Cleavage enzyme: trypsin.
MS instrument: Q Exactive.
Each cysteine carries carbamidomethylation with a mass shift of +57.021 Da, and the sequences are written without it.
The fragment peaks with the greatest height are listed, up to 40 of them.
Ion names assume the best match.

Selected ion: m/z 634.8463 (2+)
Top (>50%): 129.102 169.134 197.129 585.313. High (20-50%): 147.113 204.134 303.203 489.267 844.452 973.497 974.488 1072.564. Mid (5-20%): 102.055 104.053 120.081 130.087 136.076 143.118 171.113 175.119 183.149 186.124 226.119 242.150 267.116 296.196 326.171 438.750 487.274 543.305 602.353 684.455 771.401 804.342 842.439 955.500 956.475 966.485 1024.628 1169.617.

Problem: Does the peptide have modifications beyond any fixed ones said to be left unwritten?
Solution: Modifications to report: none.

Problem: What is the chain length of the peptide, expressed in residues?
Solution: It contains 12 residues.

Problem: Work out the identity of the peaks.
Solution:
y1 +K: 147.113
y2 +G: 204.134
y3 +V: 303.203
y5 +GE: 489.267
y6 +L: 602.353
y8 +NQ: 844.452
y9 +E: 973.497
y10 +V: 1072.564
y11 +P: 1169.617
y11++: 585.313
b2 +VP: 197.129
b3 +V: 296.196
b9: 966.485
y1-H2O: 129.102
y1-NH3: 130.087
y2-H2O: 186.124
y9-NH3: 956.475
a2: 169.134
int. LG-CO: 143.118
int. LG: 171.113
int. QL: 242.150
int. PVE: 326.171
Imm-E: 102.055

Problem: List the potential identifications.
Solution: {"VPVENQLGEVGK": "near certain"}